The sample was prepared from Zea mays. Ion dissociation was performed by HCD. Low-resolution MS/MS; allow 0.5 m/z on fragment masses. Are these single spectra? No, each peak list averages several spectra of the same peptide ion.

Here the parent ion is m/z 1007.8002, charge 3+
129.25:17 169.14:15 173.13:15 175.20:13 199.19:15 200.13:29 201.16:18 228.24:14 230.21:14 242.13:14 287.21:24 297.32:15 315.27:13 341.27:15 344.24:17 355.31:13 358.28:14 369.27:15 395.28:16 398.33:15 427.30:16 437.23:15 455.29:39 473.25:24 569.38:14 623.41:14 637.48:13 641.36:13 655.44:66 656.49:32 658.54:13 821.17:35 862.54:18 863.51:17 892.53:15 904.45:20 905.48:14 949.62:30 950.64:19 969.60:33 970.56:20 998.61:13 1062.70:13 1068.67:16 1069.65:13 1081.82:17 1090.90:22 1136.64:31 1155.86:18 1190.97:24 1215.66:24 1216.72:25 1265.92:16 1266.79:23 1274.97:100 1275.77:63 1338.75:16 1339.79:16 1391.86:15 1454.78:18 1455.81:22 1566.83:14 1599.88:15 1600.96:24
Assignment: GGGDGEPAAEGGAGGGHSPSTVFVSN[+0.9840]LPYTFK
Reliability: almost certain, 99%
Cleavages seen: 13 of 31
Matched peaks: 129.25 [y1-18], 287.21 [b4], 344.24 [b5], 395.28 [y3], 455.29 [b6-18], 473.25 [b6], 623.41 [b8-18], 637.48 [y5-18], 641.36 [b8], 655.44 [y5], 656.49 [y5 iso1], 658.54 [y11^2], 969.60 [y18^2 or y30^3], 998.61 [y19^2], 1062.70 [y21^2], 1069.65 [y9], 1155.86 [y23^2], 1216.72 [y10], 1274.97 [y26^2], 1600.96 [y14]